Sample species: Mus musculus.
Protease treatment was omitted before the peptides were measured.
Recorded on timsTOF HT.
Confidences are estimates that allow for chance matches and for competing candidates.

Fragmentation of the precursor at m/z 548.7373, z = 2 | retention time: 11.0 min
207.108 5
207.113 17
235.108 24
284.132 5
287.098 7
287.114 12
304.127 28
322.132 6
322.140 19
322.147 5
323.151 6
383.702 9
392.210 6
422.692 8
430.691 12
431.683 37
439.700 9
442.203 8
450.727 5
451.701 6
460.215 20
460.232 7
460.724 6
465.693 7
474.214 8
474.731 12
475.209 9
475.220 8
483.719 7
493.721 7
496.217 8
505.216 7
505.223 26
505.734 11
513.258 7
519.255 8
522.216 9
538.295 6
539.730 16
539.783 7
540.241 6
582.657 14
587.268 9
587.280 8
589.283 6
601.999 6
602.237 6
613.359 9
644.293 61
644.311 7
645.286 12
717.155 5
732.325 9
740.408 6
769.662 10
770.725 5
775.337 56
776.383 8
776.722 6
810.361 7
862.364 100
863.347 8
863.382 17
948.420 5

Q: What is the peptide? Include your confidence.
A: SFSMGSRGHM
Estimated confidence: 99%

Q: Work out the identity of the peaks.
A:
- 207.113: a2+
- 235.108: b2+
- 287.114: y2+
- 304.127: b3-H2O+
- 322.140: b3+
- 431.683: y8++
- 465.693: b9-NH3++
- 474.214: b9++
- 496.217: y9-H2O++
- 505.223: y9++
- 539.730: precursor-H2O++
- 587.268: y5+
- 644.293: y6+
- 775.337: y7+
- 810.361: b8+
- 862.364: y8+

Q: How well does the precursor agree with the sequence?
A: By calculation the m/z is 548.7368, which means an error of +1.0 ppm.

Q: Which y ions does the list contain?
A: y2, y5, y6, y7, y8 and y9.

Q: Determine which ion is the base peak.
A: Identity of m/z 862.364: y8+ - the last 8 residues (SMGSRGHM), charge 1+.